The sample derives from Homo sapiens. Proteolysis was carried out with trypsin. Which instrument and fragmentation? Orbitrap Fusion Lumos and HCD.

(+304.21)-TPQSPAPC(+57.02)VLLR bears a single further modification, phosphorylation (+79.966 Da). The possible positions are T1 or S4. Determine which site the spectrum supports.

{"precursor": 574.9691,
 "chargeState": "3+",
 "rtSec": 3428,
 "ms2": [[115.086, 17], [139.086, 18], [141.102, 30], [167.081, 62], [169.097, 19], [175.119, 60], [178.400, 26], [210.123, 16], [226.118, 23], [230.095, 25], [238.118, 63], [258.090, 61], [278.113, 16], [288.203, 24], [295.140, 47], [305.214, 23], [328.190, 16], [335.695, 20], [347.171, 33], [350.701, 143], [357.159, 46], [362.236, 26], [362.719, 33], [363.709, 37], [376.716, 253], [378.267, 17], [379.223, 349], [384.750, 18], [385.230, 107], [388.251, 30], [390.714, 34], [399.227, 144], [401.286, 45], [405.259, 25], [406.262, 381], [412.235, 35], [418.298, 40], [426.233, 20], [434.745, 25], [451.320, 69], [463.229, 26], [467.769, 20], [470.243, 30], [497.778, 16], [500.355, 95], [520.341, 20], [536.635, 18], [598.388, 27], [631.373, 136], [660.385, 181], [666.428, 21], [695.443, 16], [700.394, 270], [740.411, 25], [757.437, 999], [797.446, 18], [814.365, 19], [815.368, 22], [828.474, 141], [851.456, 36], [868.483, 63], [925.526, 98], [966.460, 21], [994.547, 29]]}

With the modification on S4 there is a fit to b1 at 406.262 and b3 at 631.373; with it on T1 there is not. The modification sits at S4, so the peptide is (+304.21)-TPQS(+79.97)PAPC(+57.02)VLLR.

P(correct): 99%
Explained peaks: 141.102 is PA-28 internal, 169.097 is PA internal, 175.119 is y1, 226.118 is PQ internal, 230.095 is PC(+57.02)-28 internal, 258.090 is PC(+57.02) internal, 288.203 is y2, 305.214 is intact tag, 357.159 is PC(+57.02)V internal, 378.267 is a1, 379.223 is y6^2+, 401.286 is y3, 406.262 is b1, 470.243 is PC(+57.02)VL internal, 497.778 is y9-98^2+, 500.355 is y4, 631.373 is b3, 660.385 is y5, 700.394 is b4-98, 740.411 is y6-17, 757.437 is y6, 797.446 is b5-98, 828.474 is y7, 868.483 is b6-98, 925.526 is y8, 966.460 is b6, 994.547 is y9-98